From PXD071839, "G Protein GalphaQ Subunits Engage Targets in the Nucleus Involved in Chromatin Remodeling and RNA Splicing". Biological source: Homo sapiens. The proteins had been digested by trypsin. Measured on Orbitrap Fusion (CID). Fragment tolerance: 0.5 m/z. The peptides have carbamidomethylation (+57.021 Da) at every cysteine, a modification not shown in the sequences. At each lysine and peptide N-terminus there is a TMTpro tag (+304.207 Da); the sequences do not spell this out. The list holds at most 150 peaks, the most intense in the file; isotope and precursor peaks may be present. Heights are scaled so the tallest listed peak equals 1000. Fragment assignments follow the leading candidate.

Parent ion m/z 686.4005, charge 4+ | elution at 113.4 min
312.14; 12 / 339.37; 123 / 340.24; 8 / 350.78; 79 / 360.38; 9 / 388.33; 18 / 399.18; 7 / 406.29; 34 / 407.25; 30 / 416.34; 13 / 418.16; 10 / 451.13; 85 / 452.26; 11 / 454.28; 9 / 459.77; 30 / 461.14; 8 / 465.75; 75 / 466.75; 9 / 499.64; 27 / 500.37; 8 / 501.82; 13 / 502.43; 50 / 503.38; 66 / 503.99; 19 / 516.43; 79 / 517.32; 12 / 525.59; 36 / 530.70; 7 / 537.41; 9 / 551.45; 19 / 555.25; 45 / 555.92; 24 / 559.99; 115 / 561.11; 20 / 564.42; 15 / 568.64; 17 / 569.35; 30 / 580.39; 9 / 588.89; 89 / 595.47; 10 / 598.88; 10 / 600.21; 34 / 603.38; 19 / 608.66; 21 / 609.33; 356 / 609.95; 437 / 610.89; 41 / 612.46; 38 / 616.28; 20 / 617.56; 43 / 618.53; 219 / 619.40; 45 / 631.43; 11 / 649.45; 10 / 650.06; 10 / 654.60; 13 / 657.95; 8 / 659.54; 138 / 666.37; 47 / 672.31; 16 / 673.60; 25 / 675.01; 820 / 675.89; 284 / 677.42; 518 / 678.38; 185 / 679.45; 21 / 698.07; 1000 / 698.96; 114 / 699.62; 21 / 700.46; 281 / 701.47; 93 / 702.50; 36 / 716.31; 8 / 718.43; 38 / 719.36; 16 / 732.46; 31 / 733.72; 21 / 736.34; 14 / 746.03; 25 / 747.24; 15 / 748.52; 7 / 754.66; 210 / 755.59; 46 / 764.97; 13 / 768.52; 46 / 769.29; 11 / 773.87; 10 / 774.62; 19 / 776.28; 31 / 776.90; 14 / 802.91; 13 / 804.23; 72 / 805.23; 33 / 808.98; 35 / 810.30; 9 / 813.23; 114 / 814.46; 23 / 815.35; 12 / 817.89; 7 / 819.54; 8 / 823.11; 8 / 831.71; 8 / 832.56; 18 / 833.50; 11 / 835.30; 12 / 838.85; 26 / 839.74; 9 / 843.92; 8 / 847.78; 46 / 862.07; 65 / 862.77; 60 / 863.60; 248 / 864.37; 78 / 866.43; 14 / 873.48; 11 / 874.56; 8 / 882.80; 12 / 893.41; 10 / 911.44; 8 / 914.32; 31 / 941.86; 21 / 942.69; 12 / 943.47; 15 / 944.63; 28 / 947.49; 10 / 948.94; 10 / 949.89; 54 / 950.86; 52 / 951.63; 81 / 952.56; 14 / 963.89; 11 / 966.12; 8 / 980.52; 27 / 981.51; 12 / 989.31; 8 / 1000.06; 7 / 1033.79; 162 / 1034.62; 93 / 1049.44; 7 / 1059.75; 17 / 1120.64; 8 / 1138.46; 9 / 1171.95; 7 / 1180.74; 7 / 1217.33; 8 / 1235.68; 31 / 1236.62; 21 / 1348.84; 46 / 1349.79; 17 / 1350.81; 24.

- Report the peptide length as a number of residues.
  Length: 17 residues.

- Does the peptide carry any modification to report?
  No, none.

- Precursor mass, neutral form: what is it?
  The value is 2741.573 Da, the product of (m/z − 1.00728) and 4.

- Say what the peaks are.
  339.37 y3++, 406.29 b1+, 451.13 y1+, 452.26 y1+ isotope, 503.38 b2+, 609.33 y11+++ or b9-H2O++, 616.28 b3+, 618.53 b9++, 659.54 y3-H2O+, 675.01 b10++, 677.42 y3+, 678.38 y3+ isotope, 698.07 y7++, 754.66 y8++, 804.23 y9++, 1033.79 b14++, 1235.68 b9+, 1236.62 b9+ isotope, 1348.84 b10+, 1349.79 b10+ isotope

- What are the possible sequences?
  - TPLSQSMSVLPTSKPEK (0.99)

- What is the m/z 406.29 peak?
  Ion b1+ is the peak at m/z 406.29: the first residue (T), charge 1+.